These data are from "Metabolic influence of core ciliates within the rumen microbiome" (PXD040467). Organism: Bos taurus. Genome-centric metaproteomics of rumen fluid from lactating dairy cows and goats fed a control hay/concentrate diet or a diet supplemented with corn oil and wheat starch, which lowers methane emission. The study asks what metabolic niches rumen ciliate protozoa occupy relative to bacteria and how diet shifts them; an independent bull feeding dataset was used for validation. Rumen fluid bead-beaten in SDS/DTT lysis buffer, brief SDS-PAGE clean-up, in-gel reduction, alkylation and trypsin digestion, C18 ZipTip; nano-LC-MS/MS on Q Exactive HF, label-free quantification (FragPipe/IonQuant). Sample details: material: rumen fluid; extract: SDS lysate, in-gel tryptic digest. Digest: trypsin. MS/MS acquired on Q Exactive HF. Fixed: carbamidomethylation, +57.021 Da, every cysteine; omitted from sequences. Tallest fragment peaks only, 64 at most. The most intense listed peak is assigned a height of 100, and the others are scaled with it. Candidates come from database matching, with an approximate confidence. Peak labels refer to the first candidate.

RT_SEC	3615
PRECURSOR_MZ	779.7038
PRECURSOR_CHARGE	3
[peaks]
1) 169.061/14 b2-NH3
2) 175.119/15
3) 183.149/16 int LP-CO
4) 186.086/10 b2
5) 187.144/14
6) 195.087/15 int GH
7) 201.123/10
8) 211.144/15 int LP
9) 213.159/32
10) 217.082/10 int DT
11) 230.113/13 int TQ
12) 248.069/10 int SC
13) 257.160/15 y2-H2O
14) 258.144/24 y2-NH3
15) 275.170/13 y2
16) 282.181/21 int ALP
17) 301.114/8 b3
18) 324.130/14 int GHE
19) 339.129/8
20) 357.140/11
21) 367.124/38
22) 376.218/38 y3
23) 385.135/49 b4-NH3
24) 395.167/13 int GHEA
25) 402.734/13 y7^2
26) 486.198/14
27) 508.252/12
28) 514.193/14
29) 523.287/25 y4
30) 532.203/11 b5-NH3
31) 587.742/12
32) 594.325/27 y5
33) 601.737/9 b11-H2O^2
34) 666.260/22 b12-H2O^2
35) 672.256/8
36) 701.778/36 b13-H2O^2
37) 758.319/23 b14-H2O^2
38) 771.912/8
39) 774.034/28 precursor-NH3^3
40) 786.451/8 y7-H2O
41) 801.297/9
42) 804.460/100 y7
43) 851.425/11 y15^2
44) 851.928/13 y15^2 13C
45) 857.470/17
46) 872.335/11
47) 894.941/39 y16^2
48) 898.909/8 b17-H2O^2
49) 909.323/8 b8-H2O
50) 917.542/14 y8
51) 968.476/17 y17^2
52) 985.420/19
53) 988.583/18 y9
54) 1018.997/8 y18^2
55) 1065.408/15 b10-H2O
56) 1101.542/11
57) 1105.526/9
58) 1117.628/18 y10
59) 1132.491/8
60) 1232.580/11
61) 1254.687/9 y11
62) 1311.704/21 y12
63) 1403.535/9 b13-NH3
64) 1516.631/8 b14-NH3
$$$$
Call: QGDTFSCMVGHEALPLAFTQK [confident, 99%]
Formula: C102H157N27O32S2
Monoisotopic mass: 2336.0929 Da
Mass error: -1.4 ppm
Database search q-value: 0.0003